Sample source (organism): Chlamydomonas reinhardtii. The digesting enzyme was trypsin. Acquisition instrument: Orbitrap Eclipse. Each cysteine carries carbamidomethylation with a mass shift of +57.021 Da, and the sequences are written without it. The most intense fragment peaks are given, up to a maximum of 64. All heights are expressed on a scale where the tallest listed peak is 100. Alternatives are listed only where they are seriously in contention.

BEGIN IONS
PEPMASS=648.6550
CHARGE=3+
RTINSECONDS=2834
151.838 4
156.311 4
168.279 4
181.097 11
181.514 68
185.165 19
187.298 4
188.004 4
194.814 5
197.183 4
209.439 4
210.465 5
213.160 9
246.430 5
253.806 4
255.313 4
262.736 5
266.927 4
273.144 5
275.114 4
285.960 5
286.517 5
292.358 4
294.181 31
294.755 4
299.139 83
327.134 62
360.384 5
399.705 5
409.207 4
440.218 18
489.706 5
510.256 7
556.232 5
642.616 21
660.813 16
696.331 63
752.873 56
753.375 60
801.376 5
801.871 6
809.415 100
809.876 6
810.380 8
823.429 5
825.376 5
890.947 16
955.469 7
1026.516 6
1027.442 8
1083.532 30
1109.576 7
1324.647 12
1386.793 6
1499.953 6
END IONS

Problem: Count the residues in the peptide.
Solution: Length: 16 residues.

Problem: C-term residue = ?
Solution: Lysine, K.

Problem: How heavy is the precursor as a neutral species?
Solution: Applying (m/z − 1.00728) × 3 yields 1942.943 Da.

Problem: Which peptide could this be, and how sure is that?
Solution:
1) YYLLANRPEQADTDFK, probability 99%

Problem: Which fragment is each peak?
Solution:
ion	m/z
y2	294.181
a2	299.139
b2	327.134
y3	409.207
b3	440.218
y4	510.256
y11^2	660.813
y13^2	752.873
y13^2 isotope	753.375
y14^2	809.415
y15^2	890.947

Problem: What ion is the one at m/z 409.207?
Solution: m/z 409.207 is identified as y3, representing the last 3 residues (DFK), charge 1+.

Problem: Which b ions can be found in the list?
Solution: b2 and b3.

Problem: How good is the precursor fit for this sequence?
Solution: From the calculated m/z, 648.6548, an error of +0.3 ppm follows.